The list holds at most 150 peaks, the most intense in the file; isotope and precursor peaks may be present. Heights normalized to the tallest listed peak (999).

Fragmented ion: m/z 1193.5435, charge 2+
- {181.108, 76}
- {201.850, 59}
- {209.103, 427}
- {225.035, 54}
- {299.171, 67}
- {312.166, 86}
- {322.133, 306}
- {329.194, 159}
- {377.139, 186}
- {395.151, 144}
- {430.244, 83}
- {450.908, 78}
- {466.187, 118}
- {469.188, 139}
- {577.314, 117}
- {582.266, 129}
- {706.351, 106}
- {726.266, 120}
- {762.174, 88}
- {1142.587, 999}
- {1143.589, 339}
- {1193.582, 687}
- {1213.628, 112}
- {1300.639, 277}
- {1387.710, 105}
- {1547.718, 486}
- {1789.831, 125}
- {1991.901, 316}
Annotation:
int HA-CO: 181.108
int HA: 209.103
y3-NH3: 312.166
y3: 329.194
b3-H2O: 377.139
b3: 395.151
y4: 430.244
b4: 466.187
int HAME: 469.188
y5: 577.314
y6: 706.351
b6: 726.266
y10: 1142.587
y10 13C: 1143.589
y11: 1213.628
y12: 1300.639
y13: 1387.710
y14: 1547.718
y16: 1789.831
y18: 1991.901
ID: C[Carbamidomethyl]PHAMEIC[Carbamidomethyl]SSAPPLEEFTPGR
Confidence: good
Chemical formula: C101H156N28O33S3; Monoisotopic mass: 2385.0552 Da; Error: +7.2 ppm; Explained intensity: 75%; Backbone bonds with an ion: 13 of 20; Residues the ladder does not order: C1-H3, P12-E15, P19-R21

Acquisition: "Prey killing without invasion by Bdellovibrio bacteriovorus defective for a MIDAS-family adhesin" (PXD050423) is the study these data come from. The sample: organism: Escherichia coli prey with Bdellovibrio bacteriovorus predator; strain: B. bacteriovorus HD100 Δbd0875 on E. coli S17-1; material: empty bdelloplasts enriched by Percoll gradient; genotype: predator deletion of bd0875 (MIDAS adhesin). Digest: trypsin. Fragmentation was carried out by HCD, with Q Exactive as the instrument.